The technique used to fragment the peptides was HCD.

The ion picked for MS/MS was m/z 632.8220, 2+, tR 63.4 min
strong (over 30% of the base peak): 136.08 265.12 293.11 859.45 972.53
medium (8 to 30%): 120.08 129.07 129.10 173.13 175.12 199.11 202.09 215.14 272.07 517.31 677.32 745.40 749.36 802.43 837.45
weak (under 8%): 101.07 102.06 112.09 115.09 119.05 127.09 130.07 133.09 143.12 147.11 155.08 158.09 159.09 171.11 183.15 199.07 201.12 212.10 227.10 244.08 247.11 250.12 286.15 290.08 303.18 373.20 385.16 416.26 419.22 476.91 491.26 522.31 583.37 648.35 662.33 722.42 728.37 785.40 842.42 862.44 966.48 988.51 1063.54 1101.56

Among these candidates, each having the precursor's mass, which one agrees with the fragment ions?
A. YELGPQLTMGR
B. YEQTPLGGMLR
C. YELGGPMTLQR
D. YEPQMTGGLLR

YELGGPMTLQR, labeled C.

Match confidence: 99%
Assignments: y1 (175.12), y2 (303.18), y3 (416.26), y4 (517.31), y5 (648.35), y6 (745.40), y6 2+ (373.20), y7 (802.43), y8 (859.45), y9 (972.53), y10 (1101.56), b2 (293.11), y1-NH3 (158.09), y2-NH3 (286.15), y6-NH3 (728.37), y7-NH3 (785.40), y8-NH3 (842.42), a2 (265.12), internal GP-CO (127.09), internal LG-CO (143.12), internal GP (155.08), internal LG (171.11), internal GGP (212.10), internal TL (215.14), imm. Q (101.07), imm. E (102.06), imm. R-NH3 (112.09), imm. Y (136.08)